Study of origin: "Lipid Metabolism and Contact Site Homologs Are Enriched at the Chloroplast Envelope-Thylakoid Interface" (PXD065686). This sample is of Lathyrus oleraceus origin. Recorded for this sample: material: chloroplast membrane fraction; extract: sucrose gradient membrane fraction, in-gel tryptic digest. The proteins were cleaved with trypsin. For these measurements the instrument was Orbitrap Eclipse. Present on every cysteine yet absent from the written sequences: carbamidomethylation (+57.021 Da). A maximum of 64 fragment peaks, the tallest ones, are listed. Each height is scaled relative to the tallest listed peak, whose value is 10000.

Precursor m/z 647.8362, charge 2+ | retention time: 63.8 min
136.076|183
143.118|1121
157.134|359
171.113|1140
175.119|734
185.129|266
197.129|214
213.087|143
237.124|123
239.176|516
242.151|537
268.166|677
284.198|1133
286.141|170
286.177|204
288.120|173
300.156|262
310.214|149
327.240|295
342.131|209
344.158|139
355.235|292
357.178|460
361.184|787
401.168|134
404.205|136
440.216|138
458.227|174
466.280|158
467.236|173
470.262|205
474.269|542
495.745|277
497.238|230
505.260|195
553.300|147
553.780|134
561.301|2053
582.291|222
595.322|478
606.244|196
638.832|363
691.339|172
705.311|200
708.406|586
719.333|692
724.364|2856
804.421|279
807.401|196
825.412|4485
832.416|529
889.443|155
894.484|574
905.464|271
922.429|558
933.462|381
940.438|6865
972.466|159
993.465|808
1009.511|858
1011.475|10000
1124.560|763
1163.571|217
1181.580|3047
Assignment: IGIADTYSLGER
Match probability: 99%
Runners-up: none in contention
Elemental formula: C56H91N15O20; Explained intensity: 82%; Bonds covered: 10 of 11; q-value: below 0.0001; Organism: Pisum sativum; Observed mass: 1293.658 Da
What each peak is:
136.076  immonium Y
143.118  a2
157.134  int IA-CO
171.113  b2
175.119  y1
185.129  int IA
242.151  int GIA
284.198  b3
288.120  int ADT
300.156  int IAD
327.240  a4
344.158  y3-NH3
355.235  b4
357.178  int GIAD
361.184  y3
404.205  y7-H2O^2
470.262  b5
474.269  y4
497.238  y9-H2O^2
553.300  b6-H2O
553.780  y10-H2O^2
561.301  y5
582.291  y11-H2O^2
638.832  precursor-H2O^2
724.364  y6
807.401  y7-H2O
825.412  y7
922.429  y8-H2O
940.438  y8
993.465  y9-H2O
1011.475  y9
1124.560  y10
1163.571  y11-H2O
1181.580  y11
Probable co-eluting peptide: DGIDWIEYKR, 2+, precursor 647.83. Ions: b3 286.141, b4 401.168, y3 466.280, y4 595.322, y5 708.406, y6 894.484, y7 1009.511